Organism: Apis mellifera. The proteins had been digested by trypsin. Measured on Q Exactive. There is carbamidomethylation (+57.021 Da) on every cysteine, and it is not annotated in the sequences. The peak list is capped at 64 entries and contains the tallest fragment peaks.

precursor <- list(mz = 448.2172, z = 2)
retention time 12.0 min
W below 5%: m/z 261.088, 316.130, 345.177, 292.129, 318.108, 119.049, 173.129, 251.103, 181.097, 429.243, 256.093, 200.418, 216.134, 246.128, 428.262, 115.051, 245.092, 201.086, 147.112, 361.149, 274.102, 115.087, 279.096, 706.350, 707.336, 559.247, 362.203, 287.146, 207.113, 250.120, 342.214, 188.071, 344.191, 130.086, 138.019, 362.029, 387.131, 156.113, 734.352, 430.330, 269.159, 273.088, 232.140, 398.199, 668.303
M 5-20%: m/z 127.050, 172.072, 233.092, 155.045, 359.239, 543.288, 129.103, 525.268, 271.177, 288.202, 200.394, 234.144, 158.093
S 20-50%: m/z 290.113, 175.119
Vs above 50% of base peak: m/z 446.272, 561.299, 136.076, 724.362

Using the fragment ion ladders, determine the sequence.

Taking the precursor at m/z 448.2172 with its charge of 2+, we get a neutral mass of 894.420 Da.

In the y series, reading runs from the C-terminus and begins at water plus a proton (19.018):
y1 175.119: +156.101 = R
y2 288.202: +113.083 = L/I
y3 359.239: +71.037 = A
y4 446.272: +87.033 = S
y5 561.299: +115.027 = D
y6 724.362: +163.063 = Y
From the end of the y ladder to the whole peptide (MH+): 171.07 = a gap that may be G + N (this step gives no order)

Partial sequence: {171.07}YDSALR. L stands for leucine or isoleucine, which have the same mass.

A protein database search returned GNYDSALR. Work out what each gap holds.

GN weighs 171.064, for the gap of 171.07.
Whole peptide: calculated 894.420 Da, measured 894.420.

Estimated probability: 0.99
Fragment annotation: 136.076 [imm. Y], 155.045 [b2-NH3], 158.093 [y1-NH3], 172.072 [b2], 175.119 [y1], 251.103 [internal-YD-CO], 256.093 [internal-DSA-H2O], 271.177 [y2-NH3], 274.102 [internal-DSA], 279.096 [internal-YD], 288.202 [y2], 318.108 [b3-NH3], 342.214 [y3-NH3], 359.239 [y3], 428.262 [y4-H2O], 429.243 [y4-NH3], 446.272 [y4], 543.288 [y5-H2O], 561.299 [y5], 706.350 [y6-H2O], 707.336 [y6-NH3], 724.362 [y6]